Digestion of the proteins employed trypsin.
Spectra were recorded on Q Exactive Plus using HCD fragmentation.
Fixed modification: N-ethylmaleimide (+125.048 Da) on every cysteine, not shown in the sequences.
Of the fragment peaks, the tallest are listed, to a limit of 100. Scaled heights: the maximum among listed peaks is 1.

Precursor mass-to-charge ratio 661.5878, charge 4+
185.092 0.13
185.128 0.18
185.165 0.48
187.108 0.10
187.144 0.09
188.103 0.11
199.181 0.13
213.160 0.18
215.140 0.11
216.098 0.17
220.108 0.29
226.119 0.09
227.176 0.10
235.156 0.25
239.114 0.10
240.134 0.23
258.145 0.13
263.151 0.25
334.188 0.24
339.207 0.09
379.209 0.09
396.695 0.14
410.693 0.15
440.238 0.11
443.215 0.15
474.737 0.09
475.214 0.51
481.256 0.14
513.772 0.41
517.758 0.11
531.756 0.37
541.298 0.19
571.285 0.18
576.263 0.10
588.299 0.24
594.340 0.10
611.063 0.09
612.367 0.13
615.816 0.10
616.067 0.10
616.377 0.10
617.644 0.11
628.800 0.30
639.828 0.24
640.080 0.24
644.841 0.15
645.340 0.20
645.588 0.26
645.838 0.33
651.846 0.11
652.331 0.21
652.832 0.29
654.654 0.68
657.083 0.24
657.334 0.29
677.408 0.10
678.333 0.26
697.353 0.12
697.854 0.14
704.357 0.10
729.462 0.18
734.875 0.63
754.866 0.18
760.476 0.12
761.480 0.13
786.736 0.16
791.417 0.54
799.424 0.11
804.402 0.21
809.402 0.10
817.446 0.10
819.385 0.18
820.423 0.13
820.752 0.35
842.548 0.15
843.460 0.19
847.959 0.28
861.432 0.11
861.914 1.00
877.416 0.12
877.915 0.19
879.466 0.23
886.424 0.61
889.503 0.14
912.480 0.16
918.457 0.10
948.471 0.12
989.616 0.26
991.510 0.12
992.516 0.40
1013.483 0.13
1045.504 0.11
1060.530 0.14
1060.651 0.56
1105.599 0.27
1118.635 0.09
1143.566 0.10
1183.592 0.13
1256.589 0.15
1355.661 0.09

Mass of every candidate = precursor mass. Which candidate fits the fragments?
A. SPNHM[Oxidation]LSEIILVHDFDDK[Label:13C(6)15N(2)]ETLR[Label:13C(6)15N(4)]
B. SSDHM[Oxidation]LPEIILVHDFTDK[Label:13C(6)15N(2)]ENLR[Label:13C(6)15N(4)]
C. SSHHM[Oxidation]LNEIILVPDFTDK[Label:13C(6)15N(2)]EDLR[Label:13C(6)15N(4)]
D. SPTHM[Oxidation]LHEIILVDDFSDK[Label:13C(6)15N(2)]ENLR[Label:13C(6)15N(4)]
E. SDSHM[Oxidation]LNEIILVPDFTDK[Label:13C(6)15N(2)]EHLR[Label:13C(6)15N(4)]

Option D: SPTHM[Oxidation]LHEIILVDDFSDK[Label:13C(6)15N(2)]ENLR[Label:13C(6)15N(4)].

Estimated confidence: 0.98
Identified fragments: 185.092 b2, 185.128 y1, 258.145 a3, 339.207 y5 2+, 410.693 b7 2+, 440.238 y7 2+, 443.215 int(LVDD), 475.214 b8 2+, 513.772 y8 2+, 531.756 b9 2+, 541.298 y4, 571.285 y9 2+, 588.299 b10 2+, 628.800 y10 2+, 639.828 y21 4+, 640.080 y21 4+ 13C, 644.841 b11 2+, 645.340 b11 2+ 13C, 645.588 precursor-CH4SO 4+, 645.838 precursor-CH4SO 4+ 13C, 657.083 precursor-H2O 4+, 657.334 precursor-NH3 4+, 677.408 y5, 678.333 y11 2+, 734.875 y12 2+, 786.736 y19 3+, 791.417 y13 2+, 809.402 b14 2+, 820.423 y20 3+, 820.752 y20 3+ 13C, 847.959 y14 2+, 879.466 y7, 912.480 y15 2+, 1256.589 y10, 1355.661 y11